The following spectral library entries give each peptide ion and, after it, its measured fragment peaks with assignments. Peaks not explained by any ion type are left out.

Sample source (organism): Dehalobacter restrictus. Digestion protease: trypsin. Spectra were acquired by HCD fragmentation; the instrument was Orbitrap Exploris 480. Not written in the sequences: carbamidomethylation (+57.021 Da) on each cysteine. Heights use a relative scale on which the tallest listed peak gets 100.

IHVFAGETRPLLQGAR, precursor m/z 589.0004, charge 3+
> 110.0712:19 <imm H>
> 120.0807:3 <imm F>
> 158.0925:1 <y1-NH3>
> 175.1190:6 <y1>
> 209.1398:12 <int. HV-CO>
> 219.1493:3 <int. VF-CO>
> 223.1554:9 <a2>
> 237.1349:10 <int. HV>
> 247.1443:3 <int. VF>
> 251.1506:42 <b2>
> 286.1517:1 <y3-NH3>
> 303.1776:1 <y3>
> 350.2186:15 <b3>
> 384.2024:1 <int. HVF>
> 431.2353:1 <y4>
> 506.3062:17 <y9²⁺>
> 544.3222:1 <y5>
> 551.3052:19 <y15³⁺>
> 599.3376:7 <y11²⁺>
> 634.8569:14 <y12²⁺>
> 699.3859:2 <y13-H2O²⁺>
> 699.8805:2 <y13-NH3²⁺>
> 708.3906:82 <y13²⁺>
> 748.9182:2 <y14-H2O²⁺>
> 749.4192:2 <y14-NH3²⁺>
> 754.4572:11 <y7>
> 757.9246:100 <y14²⁺>
> 826.4549:4 <y15²⁺>
> 893.5328:1 <y8-NH3>
> 994.5839:2 <y9-NH3>
> 1180.6444:3 <y11-NH3>
> 1251.6829:3 <y12-NH3>
Posterior probability: 99%

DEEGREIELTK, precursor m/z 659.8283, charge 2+
> 129.1022:47 <y1-H2O>
> 130.0862:32 <y1-NH3>
> 147.1127:53 <y1>
> 215.1393:5 <int. LT>
> 217.0823:15 <a2>
> 230.1503:16 <y2-H2O>
> 245.0771:14 <b2>
> 248.1609:58 <y2>
> 361.2448:20 <y3>
> 472.2750:3 <y4-H2O>
> 473.2723:9 <y8²⁺>
> 479.7093:7 <b8²⁺>
> 490.2871:6 <y4>
> 537.7930:11 <y9²⁺>
> 586.7744:4 <b10²⁺>
> 587.2422:4 <b5>
> 593.3119:4 <y10-H2O²⁺>
> 602.3145:22 <y10²⁺>
> 603.3713:3 <y5>
> 650.8220:16 <p-H2O²⁺>
> 688.2885:3 <a6>
> 716.2852:13 <b6>
> 801.3712:7 <a7>
> 829.3684:17 <b7>
> 930.4145:12 <a8>
> 941.3875:3 <b8-NH3>
> 945.5339:4 <y8>
> 958.4105:100 <b8>
> 1043.5010:19 <a9>
> 1054.4725:2 <b9-NH3>
> 1071.4948:53 <b9>
> 1074.5763:6 <y9>
> 1144.5479:12 <a10>
> 1154.5311:11 <b10-H2O>
> 1172.5424:23 <b10>
Posterior probability: 99%

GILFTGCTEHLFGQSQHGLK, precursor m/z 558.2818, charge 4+
> 110.0713:23 <imm H>
> 120.0808:100 <imm F>
> 129.1022:86 <y1-H2O>
> 130.0863:11 <y1-NH3>
> 143.1179:57 <a2>
> 147.1128:26 <y1>
> 171.1129:23 <b2>
> 260.1974:7 <y2>
> 284.1972:7 <b3>
> 669.3668:6 <y6>
> 741.3778:6 <y13²⁺>
> 849.9047:17 <y15²⁺>
> 854.4471:13 <y8>
> 900.4284:20 <y16²⁺>
> 1001.5154:17 <y9>
> 1114.5996:7 <y10>
Posterior probability: 99%

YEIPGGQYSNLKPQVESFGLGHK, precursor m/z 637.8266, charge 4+
> 110.0712:12 <imm H>
> 120.0807:10 <imm F>
> 129.1022:36 <y1-H2O>
> 130.0862:5 <y1-NH3>
> 136.0756:100 <imm Y>
> 147.1128:9 <y1>
> 155.0815:8 <int. PG>
> 202.0824:7 <int. SN>
> 212.1031:5 <int. PGG>
> 226.1189:9 <int. PQ>
> 265.1189:49 <a2>
> 293.1136:84 <b2>
> 315.1666:4 <int. SNL>
> 325.1875:4 <int. PQV>
> 340.1617:15 <int. PGGQ>
> 341.1935:6 <y3>
> 347.1354:6 <int. YSN-H2O>
> 365.1459:8 <int. YSN>
> 406.1986:5 <b3>
> 503.2239:6 <int. PGGQY>
> 511.2982:11 <y5>
> 599.8147:19 <y11²⁺>
> 658.3683:5 <y6>
> 663.8620:6 <y12²⁺>
> 715.0355:25 <y20³⁺>
> 820.9415:9 <y15²⁺>
> 874.4422:11 <y8>
> 902.4732:9 <y16²⁺>
> 973.5110:9 <y9>
> 995.0153:5 <y18²⁺>
> 1023.5225:11 <y19²⁺>
> 1180.6089:4 <y11-H2O>
> 1198.6216:46 <y11>
Posterior probability: 99%

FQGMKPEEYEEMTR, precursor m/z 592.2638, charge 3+
> 120.0808:100 <imm F>
> 136.0757:24 <imm Y>
> 158.0925:4 <y1-NH3>
> 175.1189:17 <y1>
> 259.1079:6 <b2-NH3>
> 276.1358:7 <b2>
> 407.2076:7 <y3>
> 536.2507:12 <y4>
> 656.3004:4 <y10²⁺>
> 665.2915:9 <y5>
> 805.8481:9 <y13-NH3²⁺>
> 828.3563:10 <y6>
> 957.3923:7 <y7>
> 1086.4441:5 <y8>
> 1183.4932:55 <y9>
Posterior probability: 99%